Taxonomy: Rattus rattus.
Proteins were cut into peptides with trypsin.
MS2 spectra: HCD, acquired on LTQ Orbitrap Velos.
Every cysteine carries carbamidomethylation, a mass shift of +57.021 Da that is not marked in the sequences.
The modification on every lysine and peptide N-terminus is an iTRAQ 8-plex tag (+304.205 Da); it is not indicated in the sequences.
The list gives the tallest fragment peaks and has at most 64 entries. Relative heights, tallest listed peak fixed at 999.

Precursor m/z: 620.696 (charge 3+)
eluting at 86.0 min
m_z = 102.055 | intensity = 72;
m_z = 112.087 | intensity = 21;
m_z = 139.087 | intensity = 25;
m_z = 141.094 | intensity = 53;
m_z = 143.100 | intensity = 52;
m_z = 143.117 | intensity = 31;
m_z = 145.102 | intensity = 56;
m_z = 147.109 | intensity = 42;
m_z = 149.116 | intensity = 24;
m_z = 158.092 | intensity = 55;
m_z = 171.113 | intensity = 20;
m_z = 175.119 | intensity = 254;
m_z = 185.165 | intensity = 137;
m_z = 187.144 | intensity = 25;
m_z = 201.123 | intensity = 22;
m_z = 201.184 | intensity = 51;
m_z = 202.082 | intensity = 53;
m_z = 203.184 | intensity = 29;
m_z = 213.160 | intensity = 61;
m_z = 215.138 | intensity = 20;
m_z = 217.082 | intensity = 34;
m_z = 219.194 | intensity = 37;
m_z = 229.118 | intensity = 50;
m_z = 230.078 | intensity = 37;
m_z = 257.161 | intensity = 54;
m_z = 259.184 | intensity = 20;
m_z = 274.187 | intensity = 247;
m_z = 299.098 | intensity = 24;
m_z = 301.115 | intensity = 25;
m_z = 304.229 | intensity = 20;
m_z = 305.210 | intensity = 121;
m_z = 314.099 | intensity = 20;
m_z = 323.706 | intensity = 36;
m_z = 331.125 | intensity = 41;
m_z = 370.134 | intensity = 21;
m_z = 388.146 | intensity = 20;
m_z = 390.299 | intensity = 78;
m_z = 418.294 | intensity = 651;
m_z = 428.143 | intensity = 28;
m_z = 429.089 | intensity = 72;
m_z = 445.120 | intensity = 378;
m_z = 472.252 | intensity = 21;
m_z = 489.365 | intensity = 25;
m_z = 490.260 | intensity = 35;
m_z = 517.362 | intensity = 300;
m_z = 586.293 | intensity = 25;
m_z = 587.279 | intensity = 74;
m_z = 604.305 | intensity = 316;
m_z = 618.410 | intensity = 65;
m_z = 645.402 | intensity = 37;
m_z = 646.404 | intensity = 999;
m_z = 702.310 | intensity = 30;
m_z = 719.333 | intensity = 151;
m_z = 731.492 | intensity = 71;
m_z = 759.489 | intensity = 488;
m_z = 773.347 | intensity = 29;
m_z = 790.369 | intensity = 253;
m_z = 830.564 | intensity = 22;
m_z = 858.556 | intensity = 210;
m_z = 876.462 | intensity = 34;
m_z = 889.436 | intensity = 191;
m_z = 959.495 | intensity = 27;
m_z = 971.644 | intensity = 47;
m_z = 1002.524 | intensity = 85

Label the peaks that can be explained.
175.119 is y1 | 274.187 is y2 | 490.260 is y4 | 604.305 is y5 | 719.333 is y6 | 790.369 is y7 | 889.436 is y8 | 1002.524 is y9 | 418.294 is b1 | 517.362 is b2 | 646.404 is b3 | 759.489 is b4 | 858.556 is b5 | 971.644 is b6 | 158.092 is y1-NH3 | 257.161 is y2-NH3 | 472.252 is y4-H2O | 586.293 is y5-H2O | 587.279 is y5-NH3 | 702.310 is y6-NH3 | 773.347 is y7-NH3 | 390.299 is a1 | 489.365 is a2 | 618.410 is a3 | 731.492 is a4 | 830.564 is a5 | 143.117 is int VA-CO | 171.113 is int VA | 185.165 is int LV-CO | 201.123 is int VE-CO | 202.082 is int NS | 213.160 is int LV | 217.082 is int SE | 229.118 is int VE | 230.078 is int DN | 301.115 is int ADN | 331.125 is int NSE | 388.146 is int ADNS | 102.055 is immonium E | 112.087 is immonium R-NH3 | 305.210 is intact tag

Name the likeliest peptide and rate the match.
IVELVIVADNSEVR [near certain, 99%]